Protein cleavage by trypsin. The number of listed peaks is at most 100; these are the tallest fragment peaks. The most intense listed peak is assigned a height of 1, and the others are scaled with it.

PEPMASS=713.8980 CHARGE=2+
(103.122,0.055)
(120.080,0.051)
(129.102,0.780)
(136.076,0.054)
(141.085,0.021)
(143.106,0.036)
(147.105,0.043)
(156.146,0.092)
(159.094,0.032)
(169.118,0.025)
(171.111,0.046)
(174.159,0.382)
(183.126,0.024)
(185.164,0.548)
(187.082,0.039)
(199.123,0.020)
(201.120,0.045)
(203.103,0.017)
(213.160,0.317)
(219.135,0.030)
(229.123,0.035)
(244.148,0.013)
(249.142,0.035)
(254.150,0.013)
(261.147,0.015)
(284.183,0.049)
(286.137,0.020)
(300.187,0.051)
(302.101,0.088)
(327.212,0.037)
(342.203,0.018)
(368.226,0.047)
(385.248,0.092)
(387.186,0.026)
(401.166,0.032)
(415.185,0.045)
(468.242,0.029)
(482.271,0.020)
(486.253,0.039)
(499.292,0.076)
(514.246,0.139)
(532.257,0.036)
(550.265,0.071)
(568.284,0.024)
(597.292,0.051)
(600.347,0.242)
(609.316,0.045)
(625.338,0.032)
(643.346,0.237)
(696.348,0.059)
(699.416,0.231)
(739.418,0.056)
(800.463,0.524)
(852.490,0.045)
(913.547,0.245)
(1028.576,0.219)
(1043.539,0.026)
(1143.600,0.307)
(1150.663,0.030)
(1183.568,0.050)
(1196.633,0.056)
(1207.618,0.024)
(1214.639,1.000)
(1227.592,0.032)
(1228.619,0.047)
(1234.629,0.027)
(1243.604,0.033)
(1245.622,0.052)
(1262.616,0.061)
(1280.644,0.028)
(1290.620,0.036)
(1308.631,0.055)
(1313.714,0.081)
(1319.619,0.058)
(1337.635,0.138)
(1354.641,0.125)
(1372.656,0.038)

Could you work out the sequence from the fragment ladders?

For precursor m/z 713.8980 and charge 2+: neutral mass 1425.781 Da.

Beginning at water plus a proton (19.018), read the y ions from the C-terminus:
y? 600.347: +581.329 = a stretch of undetermined residues
y? 699.416: +99.069 = V
y? 800.463: +101.047 = T
y? 913.547: +113.084 = L/I
y? 1028.576: +115.029 = D
y? 1143.600: +115.024 = D
y? 1214.639: +71.039 = A
y? 1313.714: +99.075 = V
What remains between the final y ion and the whole peptide (MH+)? 113.07 = L/I

From the N-terminus, the b series, with one proton (1.007) as its origin:
b2 213.160: +212.153 = tentatively L/I + V, order unknown
b? 514.246: +301.086 = a stretch of undetermined residues

Partial sequence: LVADDLTV<581.329>. L stands for leucine or isoleucine, which have the same mass.

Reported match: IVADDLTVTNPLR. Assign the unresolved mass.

581.329: TNPLR, 581.329 by calculation
Its calculated mass is 1425.783 Da, and the precursor gives 1425.781.

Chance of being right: 99%
What each peak is: {"y5": 600.347, "y6 +V": 699.416, "y7 +T": 800.463, "y8 +L": 913.547, "y9 +D": 1028.576, "y10 +D": 1143.600, "y11 +A": 1214.639, "y12 +V": 1313.714, "b2 +IV": 213.160, "b5 +ADD": 514.246, "y3-NH3": 368.226, "y4-NH3": 482.271, "y11-H2O": 1196.633, "a2": 185.164, "a5": 486.253, "int. VA": 171.111, "int. VADD": 401.166, "int. ADDL": 415.185}